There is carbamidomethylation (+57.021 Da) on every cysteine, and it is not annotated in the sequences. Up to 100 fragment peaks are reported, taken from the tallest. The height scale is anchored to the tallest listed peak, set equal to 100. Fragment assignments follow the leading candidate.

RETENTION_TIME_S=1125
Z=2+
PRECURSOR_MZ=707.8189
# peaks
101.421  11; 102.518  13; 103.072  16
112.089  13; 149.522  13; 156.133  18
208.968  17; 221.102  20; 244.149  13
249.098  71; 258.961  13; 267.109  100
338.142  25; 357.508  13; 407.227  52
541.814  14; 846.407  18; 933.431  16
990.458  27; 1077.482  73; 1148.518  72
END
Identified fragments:
mz,ion
846.407,y9
933.431,y10
990.458,y11
1077.482,y12
1148.518,y13
267.109,b2
338.142,b3
249.098,b2-H2O
Candidate sequences: {"EHASGSGAQSEAAGR": 0.90}
Modifications: none | Formula: C54H87N21O24 | Precursor error: -0.0 ppm | Intensity explained: 64% | Bonds covered: 5 of 14 | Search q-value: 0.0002 | Source protein: Nuclear mitotic apparatus protein 1 (NUMA1, Q14980) | Position in protein: 1100-1114

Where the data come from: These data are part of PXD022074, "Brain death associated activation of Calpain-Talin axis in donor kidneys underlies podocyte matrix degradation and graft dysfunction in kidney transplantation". The sample material stems from Homo sapiens. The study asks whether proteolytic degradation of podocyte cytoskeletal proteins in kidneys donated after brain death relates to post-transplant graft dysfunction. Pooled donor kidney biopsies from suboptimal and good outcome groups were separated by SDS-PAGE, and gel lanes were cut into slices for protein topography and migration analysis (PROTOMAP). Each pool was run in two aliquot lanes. Conditions of this sample: run type: fraction series; material: kidney cortex biopsy, pooled; fraction: gel slice 04. The peptides result from digestion with trypsin. The spectra were recorded on Q Exactive HF.